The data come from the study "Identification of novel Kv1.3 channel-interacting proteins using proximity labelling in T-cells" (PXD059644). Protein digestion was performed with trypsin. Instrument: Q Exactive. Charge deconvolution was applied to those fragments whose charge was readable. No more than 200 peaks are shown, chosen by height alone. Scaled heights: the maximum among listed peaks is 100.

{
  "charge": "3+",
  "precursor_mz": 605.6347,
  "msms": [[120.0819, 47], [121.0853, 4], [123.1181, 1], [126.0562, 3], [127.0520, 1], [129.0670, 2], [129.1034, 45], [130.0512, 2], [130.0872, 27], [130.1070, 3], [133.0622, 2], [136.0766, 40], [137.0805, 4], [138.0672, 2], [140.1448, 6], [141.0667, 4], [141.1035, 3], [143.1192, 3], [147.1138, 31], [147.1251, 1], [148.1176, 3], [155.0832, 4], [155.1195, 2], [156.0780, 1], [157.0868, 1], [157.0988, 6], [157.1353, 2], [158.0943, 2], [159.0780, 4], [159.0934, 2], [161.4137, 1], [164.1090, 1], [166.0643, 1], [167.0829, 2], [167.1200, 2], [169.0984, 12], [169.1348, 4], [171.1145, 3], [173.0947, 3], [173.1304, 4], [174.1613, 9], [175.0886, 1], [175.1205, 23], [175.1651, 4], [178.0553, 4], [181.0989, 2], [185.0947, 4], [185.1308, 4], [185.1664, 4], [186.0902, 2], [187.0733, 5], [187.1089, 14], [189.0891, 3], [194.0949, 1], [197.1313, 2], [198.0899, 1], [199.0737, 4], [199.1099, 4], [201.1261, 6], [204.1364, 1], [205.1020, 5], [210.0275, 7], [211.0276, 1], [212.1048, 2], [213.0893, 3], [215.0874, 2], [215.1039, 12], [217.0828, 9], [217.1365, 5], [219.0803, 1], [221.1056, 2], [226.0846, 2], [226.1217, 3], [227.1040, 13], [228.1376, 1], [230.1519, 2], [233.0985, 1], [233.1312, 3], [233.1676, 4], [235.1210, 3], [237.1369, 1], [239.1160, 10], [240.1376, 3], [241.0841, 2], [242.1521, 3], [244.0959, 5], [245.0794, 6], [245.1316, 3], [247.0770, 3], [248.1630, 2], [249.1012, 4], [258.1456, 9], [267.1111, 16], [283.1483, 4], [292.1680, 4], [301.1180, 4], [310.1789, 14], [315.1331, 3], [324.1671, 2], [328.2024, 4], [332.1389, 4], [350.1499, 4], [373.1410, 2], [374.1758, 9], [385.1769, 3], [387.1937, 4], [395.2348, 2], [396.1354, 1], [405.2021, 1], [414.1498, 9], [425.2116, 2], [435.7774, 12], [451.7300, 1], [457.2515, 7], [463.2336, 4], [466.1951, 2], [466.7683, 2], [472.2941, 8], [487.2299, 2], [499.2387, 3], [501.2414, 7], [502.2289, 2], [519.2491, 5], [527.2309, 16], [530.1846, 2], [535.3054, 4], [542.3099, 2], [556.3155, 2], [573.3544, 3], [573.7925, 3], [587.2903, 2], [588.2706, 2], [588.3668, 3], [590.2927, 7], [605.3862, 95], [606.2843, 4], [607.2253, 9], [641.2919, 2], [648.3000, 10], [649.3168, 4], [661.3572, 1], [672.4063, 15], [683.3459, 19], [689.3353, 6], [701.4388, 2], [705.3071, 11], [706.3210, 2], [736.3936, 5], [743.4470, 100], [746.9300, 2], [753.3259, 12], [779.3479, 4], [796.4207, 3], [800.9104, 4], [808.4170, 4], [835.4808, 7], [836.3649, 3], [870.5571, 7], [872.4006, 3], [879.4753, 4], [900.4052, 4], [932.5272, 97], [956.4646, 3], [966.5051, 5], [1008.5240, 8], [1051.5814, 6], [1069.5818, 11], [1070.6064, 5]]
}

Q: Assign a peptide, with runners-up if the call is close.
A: VDESESVHPYVTPVTR 0.99

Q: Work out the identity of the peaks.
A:
932.5272,y8
136.0766,immonium Y
175.1205,y1
672.4063,y6
187.1089,a2
215.1039,b2
1069.5818,y9
472.2941,y4
835.4808,y7
1051.5814,y9-H2O
736.3936,y13^2
535.3054,y9^2
800.9104,y14^2
137.0805,immonium Y M+1
324.1671,internal SVH
556.3155,y5-NH3
158.0943,y1-NH3
466.7683,y8^2
228.1376,y4-NH3^2